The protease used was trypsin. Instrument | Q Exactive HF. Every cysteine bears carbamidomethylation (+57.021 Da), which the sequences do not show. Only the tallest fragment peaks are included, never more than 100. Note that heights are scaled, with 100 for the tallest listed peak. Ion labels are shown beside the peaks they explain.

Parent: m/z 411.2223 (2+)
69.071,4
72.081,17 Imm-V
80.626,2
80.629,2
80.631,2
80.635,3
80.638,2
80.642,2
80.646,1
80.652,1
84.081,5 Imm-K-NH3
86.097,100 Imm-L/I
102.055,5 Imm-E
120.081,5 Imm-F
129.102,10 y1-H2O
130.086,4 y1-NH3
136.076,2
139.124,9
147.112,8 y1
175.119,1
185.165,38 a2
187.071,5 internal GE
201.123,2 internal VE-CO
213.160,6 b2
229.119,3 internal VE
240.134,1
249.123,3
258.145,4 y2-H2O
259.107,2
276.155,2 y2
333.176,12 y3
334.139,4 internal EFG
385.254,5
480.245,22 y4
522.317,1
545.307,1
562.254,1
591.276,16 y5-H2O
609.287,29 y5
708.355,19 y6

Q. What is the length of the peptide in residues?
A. It contains 7 residues.

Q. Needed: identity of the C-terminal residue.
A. Lysine (K)

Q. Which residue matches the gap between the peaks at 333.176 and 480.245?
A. The match is phenylalanine (F): gap 147.069, residue mass 147.068.

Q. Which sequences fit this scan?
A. IVEFGEK (99%)

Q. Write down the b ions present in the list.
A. b2.

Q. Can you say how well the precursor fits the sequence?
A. Expected m/z 411.2238; deviation -3.7 ppm.

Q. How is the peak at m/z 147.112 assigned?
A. The identity of the m/z 147.112 peak is y1: the last residue (K), charge 1+.

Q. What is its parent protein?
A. 200-kDa GPI-anchored surface glycoprotein (A0A3Q0KCT5), residues 1208 to 1214; it is shared, with other genes numbering 1.